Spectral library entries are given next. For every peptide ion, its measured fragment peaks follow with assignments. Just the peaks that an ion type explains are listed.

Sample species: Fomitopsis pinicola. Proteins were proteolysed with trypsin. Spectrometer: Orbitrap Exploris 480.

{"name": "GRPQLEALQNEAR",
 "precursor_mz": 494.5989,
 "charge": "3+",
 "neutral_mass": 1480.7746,
 "peaks": {"175.119": [0.99, "y1"],"246.157": [0.56, "y2"],"376.708": [0.32, "b7^2"],"489.243": [0.72, "y4"],"617.301": [0.92, "y5"],"681.371": [0.56, "b6"],"752.405": [0.79, "b7"],"801.428": [1.00, "y7"]}}
Confidence in the match: near certain

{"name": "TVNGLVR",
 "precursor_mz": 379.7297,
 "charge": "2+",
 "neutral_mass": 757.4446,
 "peaks": {"158.092": [0.03, "y1-NH3"],"173.128": [1.00, "a2"],"175.119": [0.19, "y1"],"201.122": [0.13, "b2"],"257.161": [0.05, "y2-NH3"],"274.187": [0.04, "y2"],"285.157": [0.06, "int(NGL)"],"444.292": [0.10, "y4"],"541.307": [0.09, "y5-NH3"],"558.336": [0.73, "y5"],"657.408": [0.04, "y6"]}}
Confidence in the match: near certain

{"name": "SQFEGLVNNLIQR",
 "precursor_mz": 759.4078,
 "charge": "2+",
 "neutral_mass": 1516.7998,
 "peaks": {"120.081": [0.24, "imm. F"],"175.119": [0.24, "y1"],"199.071": [0.12, "b2-NH3"],"216.098": [1.00, "b2"],"249.124": [0.11, "int(FE-CO)"],"277.118": [0.12, "int(FE)"],"303.177": [0.18, "y2"],"334.139": [0.17, "int(FEG)"],"342.178": [0.06, "int(NNL)"],"363.168": [0.19, "b3"],"416.258": [0.12, "y3"],"643.387": [0.12, "y5"],"757.435": [0.49, "y6"],"856.499": [0.78, "y7"],"969.590": [0.15, "y8"],"1026.608": [0.85, "y9"],"1155.653": [0.56, "y10"],"1302.716": [0.62, "y11"]}}
Confidence in the match: near certain

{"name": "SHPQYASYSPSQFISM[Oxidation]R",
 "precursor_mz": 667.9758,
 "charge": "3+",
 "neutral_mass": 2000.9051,
 "peaks": {"120.081": [0.39, "imm. F"],"136.075": [1.00, "imm. Y"],"175.119": [0.31, "y1"],"225.098": [0.54, "b2"],"409.185": [0.37, "y3"],"458.272": [0.25, "y4-CH4SO"],"460.221": [0.23, "int(PQYA)"],"491.246": [0.20, "y8^2"],"522.272": [0.40, "y4"],"613.278": [0.24, "b5"],"684.309": [0.32, "b6"],"753.334": [0.49, "b7-H2O"],"771.352": [0.26, "b7"],"797.392": [0.27, "y6"],"884.435": [0.49, "y7"],"917.482": [0.66, "y8-CH4SO"],"981.479": [0.33, "y8"],"1003.427": [0.21, "b9-H2O"],"1021.445": [0.31, "b9"]}}
Confidence in the match: near certain